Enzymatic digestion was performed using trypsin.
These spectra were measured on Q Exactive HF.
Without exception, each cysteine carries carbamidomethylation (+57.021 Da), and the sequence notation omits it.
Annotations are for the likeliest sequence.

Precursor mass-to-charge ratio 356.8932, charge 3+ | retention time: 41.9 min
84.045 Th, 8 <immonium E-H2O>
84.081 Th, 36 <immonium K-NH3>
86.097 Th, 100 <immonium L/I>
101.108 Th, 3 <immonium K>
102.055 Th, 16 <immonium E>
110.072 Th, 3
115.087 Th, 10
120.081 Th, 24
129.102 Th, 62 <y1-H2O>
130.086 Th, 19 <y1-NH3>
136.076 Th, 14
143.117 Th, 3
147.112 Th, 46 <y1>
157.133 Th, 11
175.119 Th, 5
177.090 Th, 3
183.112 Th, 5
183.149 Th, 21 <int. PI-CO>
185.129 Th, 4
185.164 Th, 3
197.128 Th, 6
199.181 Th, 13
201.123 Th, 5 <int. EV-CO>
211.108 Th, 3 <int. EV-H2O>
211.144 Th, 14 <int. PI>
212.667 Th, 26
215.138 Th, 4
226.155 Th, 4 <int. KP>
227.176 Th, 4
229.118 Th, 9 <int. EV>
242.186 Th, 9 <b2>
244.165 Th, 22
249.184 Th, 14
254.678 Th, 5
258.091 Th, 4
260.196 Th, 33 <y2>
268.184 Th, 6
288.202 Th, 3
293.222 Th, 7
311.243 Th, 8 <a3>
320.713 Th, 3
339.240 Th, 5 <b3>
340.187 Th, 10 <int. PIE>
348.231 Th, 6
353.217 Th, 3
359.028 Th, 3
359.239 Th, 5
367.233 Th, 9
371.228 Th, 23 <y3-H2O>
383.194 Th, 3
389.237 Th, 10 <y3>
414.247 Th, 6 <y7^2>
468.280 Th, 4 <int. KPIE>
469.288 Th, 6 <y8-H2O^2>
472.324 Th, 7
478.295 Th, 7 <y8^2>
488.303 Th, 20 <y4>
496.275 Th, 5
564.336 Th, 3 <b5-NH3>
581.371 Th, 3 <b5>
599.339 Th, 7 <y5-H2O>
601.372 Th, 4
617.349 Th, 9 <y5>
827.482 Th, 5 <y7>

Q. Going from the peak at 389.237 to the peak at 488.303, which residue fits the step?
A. The peaks are 99.066 apart, matching valine (V) with residue mass 99.068.

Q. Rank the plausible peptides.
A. LKPIEVELK
Match probability: 0.99

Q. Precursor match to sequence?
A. The calculated value is m/z 356.8936, and the resulting error is -1.2 ppm.

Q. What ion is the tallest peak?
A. m/z: 86.097 | Ion: immonium L/I | Description: the immonium ion of leucine or isoleucine